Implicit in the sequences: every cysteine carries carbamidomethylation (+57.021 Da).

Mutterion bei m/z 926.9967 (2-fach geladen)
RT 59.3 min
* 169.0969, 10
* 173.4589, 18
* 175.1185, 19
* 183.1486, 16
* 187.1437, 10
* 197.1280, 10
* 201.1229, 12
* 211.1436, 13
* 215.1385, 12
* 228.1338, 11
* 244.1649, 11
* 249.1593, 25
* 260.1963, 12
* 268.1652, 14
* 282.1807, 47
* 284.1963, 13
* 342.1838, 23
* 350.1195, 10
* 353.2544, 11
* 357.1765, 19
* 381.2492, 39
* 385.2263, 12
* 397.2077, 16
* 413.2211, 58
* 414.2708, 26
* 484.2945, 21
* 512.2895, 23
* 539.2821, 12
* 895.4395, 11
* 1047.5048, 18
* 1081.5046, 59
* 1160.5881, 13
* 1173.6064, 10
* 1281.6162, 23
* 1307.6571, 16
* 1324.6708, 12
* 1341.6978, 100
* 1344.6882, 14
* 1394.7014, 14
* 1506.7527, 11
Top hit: MPIAVPAGVTVEIAENNK
Confidence: 60%
Measured neutral mass: 1851.979 Da
Assigned peaks: y13 1341.6978 | b4 413.2211 | int PIA 282.1807 | int PIAV 381.2492 | b5 512.2895 | b3 342.1838 | a5 484.2945 | int AVP 268.1652 | int IAV 284.1963 | a4 385.2263 | y13-NH3 1324.6708 | int AGV 228.1338 | y11 1173.6064

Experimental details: The protein sample was treated with trypsin for digestion. Fragmentation: HCD; instrument: Orbitrap Fusion.